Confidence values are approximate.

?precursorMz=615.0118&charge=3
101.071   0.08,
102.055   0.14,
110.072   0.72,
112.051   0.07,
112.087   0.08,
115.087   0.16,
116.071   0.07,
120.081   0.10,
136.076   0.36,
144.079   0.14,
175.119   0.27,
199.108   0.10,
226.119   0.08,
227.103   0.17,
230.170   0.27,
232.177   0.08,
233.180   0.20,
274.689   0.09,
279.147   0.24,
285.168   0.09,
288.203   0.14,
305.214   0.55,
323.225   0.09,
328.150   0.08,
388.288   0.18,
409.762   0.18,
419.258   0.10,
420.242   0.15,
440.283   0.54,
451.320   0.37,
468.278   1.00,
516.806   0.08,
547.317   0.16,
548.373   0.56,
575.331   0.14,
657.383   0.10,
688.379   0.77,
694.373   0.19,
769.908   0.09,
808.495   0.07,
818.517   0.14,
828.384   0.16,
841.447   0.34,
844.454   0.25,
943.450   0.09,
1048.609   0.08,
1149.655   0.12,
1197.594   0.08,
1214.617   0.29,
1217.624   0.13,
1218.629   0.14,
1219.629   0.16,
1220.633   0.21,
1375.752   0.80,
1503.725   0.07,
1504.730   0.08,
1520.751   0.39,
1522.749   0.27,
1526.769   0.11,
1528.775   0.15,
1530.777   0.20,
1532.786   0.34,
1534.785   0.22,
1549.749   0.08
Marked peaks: 102.055 is Imm-E, 112.087 is Imm-R-NH3, 136.076 is Imm-Y, 274.689 is y2++, 305.214 is whole tag, 328.150 is int PET, 409.762 is y5++, 440.283 is a1, 451.320 is y1, 468.278 is b1, 547.317 is b2-H2O, 548.373 is y2, 575.331 is y8++, 688.379 is y10++, 694.373 is b3, 818.517 is y5, 1048.609 is y7, 1149.655 is y8, 1375.752 is y10
Ranked matches:
1. [TMTpro]-YPETTEGGRPK[TMTpro] | secure, 99%
Theoretical neutral mass: 1842.0133 Da; Matched intensity: 46%; Species: Homo sapiens; Order not shown by the fragments: P2-E3, T5-E6, G7-R9

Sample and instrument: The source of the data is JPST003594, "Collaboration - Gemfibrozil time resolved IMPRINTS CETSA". Species: Homo sapiens. PC3 cells treated with gemfibrozil or DMSO, heat-challenged at several temperatures, soluble proteins digested, TMT16 labelled and pooled per temperature, fractionated offline, analysed on a Q Exactive. Sample conditions: strain: PC3; fraction: 8. Enzyme used for proteolysis: trypsin. Spectra were recorded on Q Exactive using HCD fragmentation.